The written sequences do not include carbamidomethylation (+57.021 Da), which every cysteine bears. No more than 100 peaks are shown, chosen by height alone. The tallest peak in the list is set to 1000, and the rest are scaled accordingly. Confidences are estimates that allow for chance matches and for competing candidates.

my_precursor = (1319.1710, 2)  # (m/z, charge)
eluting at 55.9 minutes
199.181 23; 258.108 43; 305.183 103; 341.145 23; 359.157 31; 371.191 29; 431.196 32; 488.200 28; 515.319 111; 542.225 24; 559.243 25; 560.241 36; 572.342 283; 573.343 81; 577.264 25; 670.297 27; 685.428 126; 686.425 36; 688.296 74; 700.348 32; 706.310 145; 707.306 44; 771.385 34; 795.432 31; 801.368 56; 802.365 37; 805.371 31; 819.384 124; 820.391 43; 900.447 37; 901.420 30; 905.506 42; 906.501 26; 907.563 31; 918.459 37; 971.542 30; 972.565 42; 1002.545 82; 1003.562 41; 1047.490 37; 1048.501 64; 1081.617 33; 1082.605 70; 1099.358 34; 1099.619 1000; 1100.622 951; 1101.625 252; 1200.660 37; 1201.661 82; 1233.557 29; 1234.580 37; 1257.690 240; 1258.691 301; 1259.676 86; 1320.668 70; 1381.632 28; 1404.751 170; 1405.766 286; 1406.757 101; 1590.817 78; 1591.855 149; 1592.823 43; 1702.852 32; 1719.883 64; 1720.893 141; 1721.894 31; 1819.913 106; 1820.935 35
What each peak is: y3 +GTK (305.183); y5 +PI (515.319); y6 +G (572.342); y7 +L (685.428); y9 +GY (905.506); y10 +P (1002.545); y11 +P (1099.619); y12 +T (1200.660); y13 +G (1257.690); y14 +F (1404.751); y15 +W (1590.817); y16 +E (1719.883); b5 (577.264); b6 +E (706.310); b7 +I (819.384); b8 +V (918.459); b9 +E (1047.490); b10 +W (1233.557); y11-H2O (1081.617); y11-NH3 (1082.605); y16-NH3 (1702.852); b4-H2O (431.196); b5-H2O (559.243); b5-NH3 (560.241); b6-H2O (688.296); b7-H2O (801.368); b8-H2O (900.447); b8-NH3 (901.420); internal EQ (258.108); internal TEQ-H2O (341.145); internal TEQ (359.157); internal QEI (371.191); internal TEQE (488.200); y6 iso1 (573.343); y7 iso1 (686.425); b7-H2O iso1 (802.365); b7 iso1 (820.391); y11 iso1 (1100.622); y11 iso2 (1101.625); y13 iso1 (1258.691); y14 iso1 (1405.766)
Match: FATEQEIVEWFGTPPGYLGPIGTK
Estimated confidence: 99%
Elemental formula: C125H181N27O36 | Precursor mass error: +4.2 ppm | Measured neutral mass: 2636.327 Da

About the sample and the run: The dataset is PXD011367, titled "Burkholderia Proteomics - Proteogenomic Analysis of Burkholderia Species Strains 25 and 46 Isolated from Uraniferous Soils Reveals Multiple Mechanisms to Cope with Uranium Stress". In terms of species, the sample is from Burkholderia sp. H5.7(2011). Experimental condition: strain: SRS-46; genome: SAMN08567954; material: cells; treatment: untreated (no uranium); dose: 0 µM uranium; time: 1 day; medium: 4 M medium with 0.04% yeast extract. Digestion: trypsin. Instrument = Q Exactive.